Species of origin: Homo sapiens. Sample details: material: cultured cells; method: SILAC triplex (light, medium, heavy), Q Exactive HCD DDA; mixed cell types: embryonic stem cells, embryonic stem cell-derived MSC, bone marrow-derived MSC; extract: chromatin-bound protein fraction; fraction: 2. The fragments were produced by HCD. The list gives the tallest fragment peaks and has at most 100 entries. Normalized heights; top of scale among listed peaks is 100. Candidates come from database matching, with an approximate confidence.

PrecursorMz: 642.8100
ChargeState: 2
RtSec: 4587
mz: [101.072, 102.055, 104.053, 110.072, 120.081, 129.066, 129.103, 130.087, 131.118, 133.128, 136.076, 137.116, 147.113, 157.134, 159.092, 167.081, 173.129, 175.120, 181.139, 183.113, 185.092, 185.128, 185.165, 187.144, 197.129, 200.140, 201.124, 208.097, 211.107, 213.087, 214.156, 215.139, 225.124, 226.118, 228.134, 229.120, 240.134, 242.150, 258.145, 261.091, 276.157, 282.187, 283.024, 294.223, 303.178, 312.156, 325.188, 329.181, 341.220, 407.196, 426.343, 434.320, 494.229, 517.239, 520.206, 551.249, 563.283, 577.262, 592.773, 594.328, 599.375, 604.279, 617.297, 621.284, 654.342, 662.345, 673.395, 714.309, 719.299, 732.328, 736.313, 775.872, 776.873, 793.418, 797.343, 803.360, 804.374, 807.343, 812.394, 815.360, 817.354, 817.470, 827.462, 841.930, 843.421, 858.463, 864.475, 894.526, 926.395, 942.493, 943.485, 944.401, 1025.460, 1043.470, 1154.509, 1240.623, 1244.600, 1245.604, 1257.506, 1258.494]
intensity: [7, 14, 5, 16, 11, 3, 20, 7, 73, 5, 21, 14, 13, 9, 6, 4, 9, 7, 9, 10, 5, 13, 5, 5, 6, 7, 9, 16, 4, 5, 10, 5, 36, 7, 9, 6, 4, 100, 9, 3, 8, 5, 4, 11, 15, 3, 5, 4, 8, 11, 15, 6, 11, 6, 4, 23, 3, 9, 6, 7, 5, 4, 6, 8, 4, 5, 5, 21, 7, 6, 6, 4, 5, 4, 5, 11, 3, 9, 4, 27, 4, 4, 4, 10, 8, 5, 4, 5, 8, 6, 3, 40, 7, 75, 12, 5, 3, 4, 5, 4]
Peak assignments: 147.113 y1 +K, 276.157 y2 +E, 407.196 y3 +M, 494.229 y4 +S, 551.249 y5 +G, 714.309 y6 +Y, 815.360 y7 +T, 944.401 y8 +E, 1043.470 y9 +V, 242.150 b2 +LQ, 341.220 b3 +V, 129.103 y1-H2O, 130.087 y1-NH3, 258.145 y2-H2O, 797.343 y7-H2O, 926.395 y8-H2O, 1025.460 y9-H2O, 1154.509 y10-NH3, 577.262 y10-H2O++, 225.124 b2-NH3, 214.156 a2, 200.140 int. QV-CO, 201.124 int. VE-CO, 211.107 int. VE-H2O, 228.134 int. QV, 229.120 int. VE, 261.091 int. ME, 101.072 imm. Q, 102.055 imm. E, 104.053 imm. M, 136.076 imm. Y
Possible peptides: {"LQVETYGSMEK": 0.99}
Theoretical neutral mass: 1283.6068 Da
Explained intensity: 52%
Protein match: 26S proteasome non-ATPase regulatory subunit 12 (PSMD12, O00232)
Species: Homo sapiens